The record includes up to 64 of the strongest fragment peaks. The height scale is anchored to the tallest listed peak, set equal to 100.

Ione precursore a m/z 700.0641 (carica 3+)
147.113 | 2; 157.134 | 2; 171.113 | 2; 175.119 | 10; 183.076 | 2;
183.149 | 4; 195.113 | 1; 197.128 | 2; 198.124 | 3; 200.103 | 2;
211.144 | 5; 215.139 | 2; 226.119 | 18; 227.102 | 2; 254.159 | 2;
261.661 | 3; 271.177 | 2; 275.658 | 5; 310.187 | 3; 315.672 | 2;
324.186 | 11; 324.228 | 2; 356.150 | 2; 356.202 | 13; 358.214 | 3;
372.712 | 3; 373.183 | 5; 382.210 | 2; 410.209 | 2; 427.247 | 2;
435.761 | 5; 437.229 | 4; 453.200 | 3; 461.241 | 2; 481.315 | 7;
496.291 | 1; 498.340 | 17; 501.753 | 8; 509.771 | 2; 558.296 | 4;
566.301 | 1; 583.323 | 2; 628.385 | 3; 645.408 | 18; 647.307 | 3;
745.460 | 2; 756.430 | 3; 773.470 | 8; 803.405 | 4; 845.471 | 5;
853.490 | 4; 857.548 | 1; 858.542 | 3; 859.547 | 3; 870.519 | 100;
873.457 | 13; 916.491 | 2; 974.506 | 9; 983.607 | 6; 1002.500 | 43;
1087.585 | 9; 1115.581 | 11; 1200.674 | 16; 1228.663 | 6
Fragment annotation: 175.119: y(1)+, 498.340: y(4)+, 645.408: y(5)+, 773.470: y(6)+, 870.519: y(7)+, 435.761: y(7)++, 983.607: y(8)+, 200.103: b(2)+, 356.202: b(3)+, 275.658: b(5)++, 324.186: b(6)++, 372.712: b(7)++, 873.457: b(8)+, 437.229: b(8)++, 1002.500: b(9)+, 501.753: b(9)++, 1115.581: b(10)+, 558.296: b(10)++, 1228.663: b(11)+, 271.177: y(2)-NH3+, 481.315: y(4)-NH3+, 628.385: y(5)-NH3+, 853.490: y(7)-NH3+, 427.247: y(7)-NH3++, 183.076: b(2)-NH3+, 315.672: b(6)-NH3++, 974.506: a(9)+, 1087.585: a(10)+, 1200.674: a(11)+, 183.149: internal IP-CO, 195.113: internal PP, 198.124: internal PQ-CO, 211.144: internal IP, 226.119: internal PQ, 227.102: internal PE, 254.159: internal RP, 324.228: internal LIP, 358.214: internal FPL, 453.200: internal PPEE, 583.323: internal PQFPL, 647.307: internal PPPPEE
Call: AQRPPPPEELIPQFPLIR
Confidence: 0.99
Competing matches: none in contention
Mods: none
Formula: C98H156N26O25
Calculated mass: 2097.1735 Da
Matched intensity: 87%
Bond coverage: 13 of 17
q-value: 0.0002
Protein match: DNA polymerase I (polA, N0B935)
Position in protein: 105-122
Residues the ladder does not order: A1-Q2, P15-I17

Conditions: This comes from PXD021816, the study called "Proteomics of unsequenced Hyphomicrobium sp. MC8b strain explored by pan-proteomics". The sample was obtained from Hyphomicrobium sp. MC8b. Recorded for this sample: strain: MC8b; material: cells; medium: mineral minimal medium; time: exponential phase; genome: PRJEB40967. Proteolysis: trypsin. Measurements were performed with Q Exactive HF as the instrument.